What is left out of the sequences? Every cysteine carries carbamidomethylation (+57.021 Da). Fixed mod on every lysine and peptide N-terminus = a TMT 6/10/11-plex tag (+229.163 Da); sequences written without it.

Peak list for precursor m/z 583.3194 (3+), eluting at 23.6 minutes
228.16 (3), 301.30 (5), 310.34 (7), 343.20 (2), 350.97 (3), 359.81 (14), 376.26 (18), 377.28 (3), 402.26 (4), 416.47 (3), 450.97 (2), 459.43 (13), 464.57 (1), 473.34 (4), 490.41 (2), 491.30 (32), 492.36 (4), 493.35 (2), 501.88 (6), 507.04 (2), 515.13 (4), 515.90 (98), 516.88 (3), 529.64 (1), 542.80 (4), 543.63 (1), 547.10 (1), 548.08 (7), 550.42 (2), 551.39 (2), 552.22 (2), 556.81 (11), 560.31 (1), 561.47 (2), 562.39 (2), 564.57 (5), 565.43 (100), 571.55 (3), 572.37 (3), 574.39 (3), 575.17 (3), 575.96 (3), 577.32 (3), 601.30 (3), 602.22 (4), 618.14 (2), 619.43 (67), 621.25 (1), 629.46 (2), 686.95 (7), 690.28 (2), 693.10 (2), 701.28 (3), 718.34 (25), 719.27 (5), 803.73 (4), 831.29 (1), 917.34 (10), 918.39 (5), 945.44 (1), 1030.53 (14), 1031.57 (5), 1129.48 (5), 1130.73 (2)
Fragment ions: y1 +K = 376.26, y2 +D = 491.30, y3 +Q = 619.43, y3++ = 310.34, y4 +V = 718.34, y4++ = 359.81, y5++ +I = 416.47, b5++ = 402.26, b6 +N = 917.34, b6++ = 459.43, b7 +I = 1030.53, b7++ = 515.90, b8 +V = 1129.48, b8++ = 565.43, b9++ +Q = 629.46, b10++ +D = 686.95, y3-H2O = 601.30, y1 isotope = 377.28, y2 isotope = 492.36, y4 isotope = 719.27, b6 isotope = 918.39, b7 isotope = 1031.57
Best match: GCENLNIVQDK (confident, 99%)
Modifications: only the fixed ones; Chemical formula: C68[13C]8H128N18[15N]2O24S; Error: +1.3 ppm; Bond coverage: 6 of 10; Protein match: FMR1-interacting protein NUFIP2 (NUFIP2, Q7Z417); Location: 233-243; Species: Homo sapiens; Observed mass: 1746.936 Da; Order not fixed by the main ion series: G1-L5

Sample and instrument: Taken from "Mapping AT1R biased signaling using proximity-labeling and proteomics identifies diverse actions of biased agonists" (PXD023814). organism=Homo sapiens. Experimental condition: material: cells (streptavidin-enriched proximity-labeled proteins); genotype: doxycycline-inducible AT1R-APEX overexpression; extract: biotin-streptavidin enrichment; method: TMT multiplexed labeling, Orbitrap. Enzyme: trypsin. These are CID spectra. Fragment masses are of low resolution, good to about 0.5 m/z.